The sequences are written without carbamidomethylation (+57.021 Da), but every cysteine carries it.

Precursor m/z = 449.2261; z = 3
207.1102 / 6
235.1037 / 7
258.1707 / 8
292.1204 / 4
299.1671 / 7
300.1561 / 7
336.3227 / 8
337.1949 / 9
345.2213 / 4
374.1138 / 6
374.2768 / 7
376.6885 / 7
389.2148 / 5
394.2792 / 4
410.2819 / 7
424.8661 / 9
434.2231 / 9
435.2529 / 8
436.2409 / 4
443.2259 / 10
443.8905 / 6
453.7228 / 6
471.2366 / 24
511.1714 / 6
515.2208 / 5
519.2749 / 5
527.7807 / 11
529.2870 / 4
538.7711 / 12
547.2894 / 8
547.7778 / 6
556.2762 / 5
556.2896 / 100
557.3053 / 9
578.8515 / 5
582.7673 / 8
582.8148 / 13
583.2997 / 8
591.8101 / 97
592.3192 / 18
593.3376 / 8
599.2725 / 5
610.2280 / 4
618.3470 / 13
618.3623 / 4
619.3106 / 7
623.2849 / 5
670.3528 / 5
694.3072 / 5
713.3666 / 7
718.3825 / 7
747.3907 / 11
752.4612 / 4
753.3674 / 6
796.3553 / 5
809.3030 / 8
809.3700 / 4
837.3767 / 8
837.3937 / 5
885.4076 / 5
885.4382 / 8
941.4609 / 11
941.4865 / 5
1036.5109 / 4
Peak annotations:
- 374.2768: y3 +VKK
- 618.3470: y5 +ED
- 747.3907: y6 +E
- 941.4609: y8 +GH
- 471.2366: y8++
- 527.7807: y9++ +I
- 556.2896: y10++ +G
- 591.8101: y11++ +A
- 235.1037: b2 +YA
- 300.1561: b6++
- 519.2749: y9-NH3++
- 547.2894: y10-H2O++
- 547.7778: y10-NH3++
- 582.8148: y11-H2O++
- 583.2997: y11-NH3++
- 207.1102: a2
- 443.2259: precursor-H2O+++
Possible identities:
- YAGIGHEEDVKK	99%
Error: -8.1 ppm | Explained intensity: 53% | Bonds covered: 7 of 11 | Precursor neutral mass: 1344.656 Da | Order not fixed by the main ion series: G5-H6, E8-D9, V10-K12

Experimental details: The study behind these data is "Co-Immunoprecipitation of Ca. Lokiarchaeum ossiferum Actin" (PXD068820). The biological source of the sample is Candidatus Lokiarchaeum ossiferum. The sample: material: formaldehyde-crosslinked cell lysate; treatment: anti-Lokiactin antibody pull-down; extract: immunoprecipitation, on-bead digest. Protease for the digest: trypsin. The instrument in this experiment was timsTOF HT.